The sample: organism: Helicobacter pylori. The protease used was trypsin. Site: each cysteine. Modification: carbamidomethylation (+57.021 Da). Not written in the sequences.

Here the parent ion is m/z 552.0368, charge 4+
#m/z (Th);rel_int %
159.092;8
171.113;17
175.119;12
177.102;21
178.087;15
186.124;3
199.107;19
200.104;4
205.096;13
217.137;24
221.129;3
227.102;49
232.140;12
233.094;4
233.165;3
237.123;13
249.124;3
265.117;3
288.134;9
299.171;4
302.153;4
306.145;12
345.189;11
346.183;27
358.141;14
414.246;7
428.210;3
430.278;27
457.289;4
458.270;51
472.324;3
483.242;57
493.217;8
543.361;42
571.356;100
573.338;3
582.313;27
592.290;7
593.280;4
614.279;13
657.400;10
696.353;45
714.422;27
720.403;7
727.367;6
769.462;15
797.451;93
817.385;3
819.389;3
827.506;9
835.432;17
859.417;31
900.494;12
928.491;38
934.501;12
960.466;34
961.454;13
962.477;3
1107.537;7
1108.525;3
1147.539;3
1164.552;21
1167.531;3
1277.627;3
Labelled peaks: int. IG at 171.113, y_1+ at 175.119, int. GF-CO at 177.102, int. PE-CO at 199.107, int. GF at 205.096, b_4-NH3++ at 221.129, int. PE at 227.102, y_2+ at 232.140, int. TY-CO at 237.123, int. FT at 249.124, int. TY at 265.117, int. GFT-H2O at 288.134, int. MIG at 302.153, int. GFT at 306.145, b_3+ at 345.189, y_3+ at 346.183, int. PEM at 358.141, a_4+ at 430.278, b_4+ at 458.270, y_4+ at 483.242, a_5+ at 543.361, b_5+ at 571.356, y_5+ at 582.313, y_6+ at 696.353, a_7+ at 769.462, b_7+ at 797.451, y_7+ at 859.417, a_8+ at 900.494, b_8+ at 928.491, y_8+ at 960.466, y_9+ at 1107.537, y_10+ at 1164.552, y_11+ at 1277.627
Rank 1: RSTILPEMIGFTYNVHNGR (prob. 0.99)
PTMs: none
Molecular formula: C97H153N29O28S
Calculated monoisotopic mass: 2204.1161 Da
Precursor error: +0.9 ppm
Bonds covered: 15 of 18
Source protein: Small ribosomal subunit protein uS19 (rpsS, P56026)
Protein positions: 37-55